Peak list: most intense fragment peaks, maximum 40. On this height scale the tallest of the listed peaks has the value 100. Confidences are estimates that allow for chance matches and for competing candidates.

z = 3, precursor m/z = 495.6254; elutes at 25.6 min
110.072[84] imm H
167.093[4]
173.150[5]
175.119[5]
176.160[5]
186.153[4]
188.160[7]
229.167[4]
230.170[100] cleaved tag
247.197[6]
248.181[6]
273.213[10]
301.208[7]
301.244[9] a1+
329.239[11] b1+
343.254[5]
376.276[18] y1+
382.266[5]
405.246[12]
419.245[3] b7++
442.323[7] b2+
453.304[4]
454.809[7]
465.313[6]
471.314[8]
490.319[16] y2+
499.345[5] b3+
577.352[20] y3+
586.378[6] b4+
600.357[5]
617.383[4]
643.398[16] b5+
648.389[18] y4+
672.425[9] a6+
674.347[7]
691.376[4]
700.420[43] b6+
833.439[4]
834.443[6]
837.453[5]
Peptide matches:
- (+229.16)-VLGSGGHASNK(+229.16) | 99%
Chemical formula: C58[13C]8H111N17[15N]2O19
Monoisotopic mass: 1483.8513 Da
Explained intensity: 72%
Backbone bonds with an ion: 10 of 10
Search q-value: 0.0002
Protein: Ryanodine receptor 1 (Ryr1, E9PZQ0)
Organism: Mus musculus
Order not shown by the fragments: none

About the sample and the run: Sample from Mus musculus. Sample details: material: skeletal muscle. The protease here was trypsin. What were the spectra measured on? Q Exactive HF.